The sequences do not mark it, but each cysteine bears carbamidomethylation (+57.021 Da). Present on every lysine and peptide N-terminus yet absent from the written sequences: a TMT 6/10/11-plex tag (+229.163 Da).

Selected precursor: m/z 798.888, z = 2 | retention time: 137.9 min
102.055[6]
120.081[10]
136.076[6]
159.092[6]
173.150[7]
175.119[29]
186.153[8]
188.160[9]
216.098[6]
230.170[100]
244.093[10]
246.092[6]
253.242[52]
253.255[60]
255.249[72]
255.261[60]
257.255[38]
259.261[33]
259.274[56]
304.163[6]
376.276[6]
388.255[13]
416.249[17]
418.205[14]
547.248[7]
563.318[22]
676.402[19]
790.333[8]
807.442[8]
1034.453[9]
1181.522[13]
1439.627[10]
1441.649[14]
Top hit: WFLMNEENER (secure)
PTMs: only the fixed ones; Chemical formula: C68[13C]4H106N17[15N]O21S; Bonds covered: 8 of 9; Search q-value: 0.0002; From protein: Uncharacterized protein (MGAL_10B034572, A0A8B6EG92); Location: 69-78; Neutral mass: 1595.761 Da
Peak assignments: 175.119 is y1, 304.163 is y2, 418.205 is y3, 547.248 is y4, 790.333 is y6, 1034.453 is y8, 1181.522 is y9, 416.249 is b1, 563.318 is b2, 676.402 is b3, 807.442 is b4, 388.255 is a1, 102.055 is imm E, 120.081 is imm F, 159.092 is imm W, 230.170 is whole tag

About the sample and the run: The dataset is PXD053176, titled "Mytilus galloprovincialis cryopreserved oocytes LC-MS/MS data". Taxon: Mytilus galloprovincialis. Recorded for this sample: material: oocytes; multiplexed conditions: seawater control, DMSO 1.5 M, ethylene glycol 1.5 M, each cryoprotectant with flash freezing or monitored slow freezing; fraction: 5. Digestion: trypsin. Spectra were acquired on LTQ Orbitrap Elite.